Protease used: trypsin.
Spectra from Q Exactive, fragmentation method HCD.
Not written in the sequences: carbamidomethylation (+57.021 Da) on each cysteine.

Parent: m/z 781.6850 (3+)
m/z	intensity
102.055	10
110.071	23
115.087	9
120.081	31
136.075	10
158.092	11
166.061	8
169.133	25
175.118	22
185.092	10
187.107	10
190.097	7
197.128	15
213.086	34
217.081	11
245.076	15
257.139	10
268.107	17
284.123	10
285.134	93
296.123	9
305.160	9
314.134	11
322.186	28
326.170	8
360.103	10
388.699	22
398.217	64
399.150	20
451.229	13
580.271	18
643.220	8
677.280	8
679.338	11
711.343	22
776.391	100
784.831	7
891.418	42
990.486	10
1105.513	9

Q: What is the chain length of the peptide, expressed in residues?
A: The peptide is 20 residues long.

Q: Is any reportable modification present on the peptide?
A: None to report.

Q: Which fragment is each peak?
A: y1 +R 175.118 | y2 +F 322.186 | y3 +E 451.229 | y4 +E 580.271 | y5 +V 679.338 | y6 +P 776.391 | y6(2+) 388.699 | y7 +D 891.418 | y8 +V 990.486 | y9 +D 1105.513 | b2 +FH 285.134 | b3 +I 398.217 | b6 +PTD 711.343 | b12(2+) 677.280 | y1-17 158.092 | y2-17 305.160 | a2 257.139 | int. PV-28 169.133 | int. DP-28 185.092 | int. PV 197.128 | int. DP 213.086 | int. TD 217.081 | int. DE 245.076 | int. PDA 284.123 | int. PTD-18 296.123 | int. PTD 314.134 | int. PVE 326.170 | int. DED 360.103 | int. DPDA 399.150 | int. PDADED 643.220 | imm(E) 102.055 | imm(H) 110.071 | imm(F) 120.081

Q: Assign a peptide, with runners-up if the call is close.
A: FHIPTDPDADEDVDPVEEFR (confidence 99%)

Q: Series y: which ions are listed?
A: y1, y2, y3, y4, y5, y6, y7, y8 and y9.

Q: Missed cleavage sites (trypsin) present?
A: No site was missed.